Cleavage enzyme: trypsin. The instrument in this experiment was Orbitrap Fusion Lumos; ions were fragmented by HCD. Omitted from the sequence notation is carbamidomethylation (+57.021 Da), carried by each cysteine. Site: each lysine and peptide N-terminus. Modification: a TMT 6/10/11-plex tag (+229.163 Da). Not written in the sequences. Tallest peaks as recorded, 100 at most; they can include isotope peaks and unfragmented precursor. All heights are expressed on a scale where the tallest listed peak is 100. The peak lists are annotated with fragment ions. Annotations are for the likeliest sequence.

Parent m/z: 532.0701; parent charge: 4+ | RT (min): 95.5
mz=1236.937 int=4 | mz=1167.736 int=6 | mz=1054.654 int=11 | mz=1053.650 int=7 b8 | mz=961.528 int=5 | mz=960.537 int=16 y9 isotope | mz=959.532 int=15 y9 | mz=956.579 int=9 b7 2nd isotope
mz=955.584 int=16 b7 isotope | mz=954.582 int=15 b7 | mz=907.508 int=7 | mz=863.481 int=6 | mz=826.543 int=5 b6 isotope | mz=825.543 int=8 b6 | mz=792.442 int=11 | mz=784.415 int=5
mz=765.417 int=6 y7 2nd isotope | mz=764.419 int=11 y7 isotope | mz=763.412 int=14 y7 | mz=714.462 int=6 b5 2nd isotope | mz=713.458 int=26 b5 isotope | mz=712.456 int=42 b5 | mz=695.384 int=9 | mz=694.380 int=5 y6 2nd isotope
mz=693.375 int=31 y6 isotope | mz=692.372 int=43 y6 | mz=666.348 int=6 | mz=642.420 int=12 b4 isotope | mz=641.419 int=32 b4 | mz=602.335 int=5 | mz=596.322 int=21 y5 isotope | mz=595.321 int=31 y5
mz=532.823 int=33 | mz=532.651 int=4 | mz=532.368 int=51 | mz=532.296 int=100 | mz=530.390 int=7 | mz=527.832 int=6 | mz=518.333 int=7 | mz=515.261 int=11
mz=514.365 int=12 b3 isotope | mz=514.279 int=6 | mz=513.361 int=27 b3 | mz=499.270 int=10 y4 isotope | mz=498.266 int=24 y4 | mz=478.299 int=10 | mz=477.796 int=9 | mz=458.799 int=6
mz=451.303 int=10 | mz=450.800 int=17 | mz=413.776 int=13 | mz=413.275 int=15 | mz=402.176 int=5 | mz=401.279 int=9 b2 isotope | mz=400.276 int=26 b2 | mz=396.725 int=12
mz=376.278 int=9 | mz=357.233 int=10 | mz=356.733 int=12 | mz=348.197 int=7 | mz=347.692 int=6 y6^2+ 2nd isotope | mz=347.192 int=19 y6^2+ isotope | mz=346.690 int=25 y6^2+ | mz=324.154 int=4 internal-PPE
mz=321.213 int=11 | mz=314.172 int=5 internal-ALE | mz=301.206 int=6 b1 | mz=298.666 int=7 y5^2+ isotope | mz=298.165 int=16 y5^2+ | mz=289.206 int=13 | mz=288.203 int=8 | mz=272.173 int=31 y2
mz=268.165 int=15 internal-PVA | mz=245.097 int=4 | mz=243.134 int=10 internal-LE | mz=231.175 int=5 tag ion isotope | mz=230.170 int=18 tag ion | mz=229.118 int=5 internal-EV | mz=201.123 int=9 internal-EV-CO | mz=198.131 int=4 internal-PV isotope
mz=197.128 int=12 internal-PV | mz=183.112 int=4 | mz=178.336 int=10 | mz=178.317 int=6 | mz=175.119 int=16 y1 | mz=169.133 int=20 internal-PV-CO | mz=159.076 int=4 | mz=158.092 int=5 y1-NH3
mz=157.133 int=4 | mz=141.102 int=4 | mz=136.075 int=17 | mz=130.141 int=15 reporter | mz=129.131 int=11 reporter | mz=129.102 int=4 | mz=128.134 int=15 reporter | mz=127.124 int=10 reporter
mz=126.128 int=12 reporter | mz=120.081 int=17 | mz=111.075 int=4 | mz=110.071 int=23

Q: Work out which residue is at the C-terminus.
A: Residue: arginine (R).

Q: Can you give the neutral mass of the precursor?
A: The expression (m/z − 1.00728) × 4 evaluates to 2124.251 Da.

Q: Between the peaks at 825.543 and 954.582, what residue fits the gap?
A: The difference is 129.039, which corresponds to glutamate (E), residue mass 129.043.

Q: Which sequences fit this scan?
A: AVLQALEVLPVAPPPEPR 0.99

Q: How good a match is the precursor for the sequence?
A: Expected m/z 532.0700; deviation +0.2 ppm.

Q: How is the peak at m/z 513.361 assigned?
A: The ion at m/z 513.361 is b3, corresponding to the first 3 residues (AVL), charge 1+.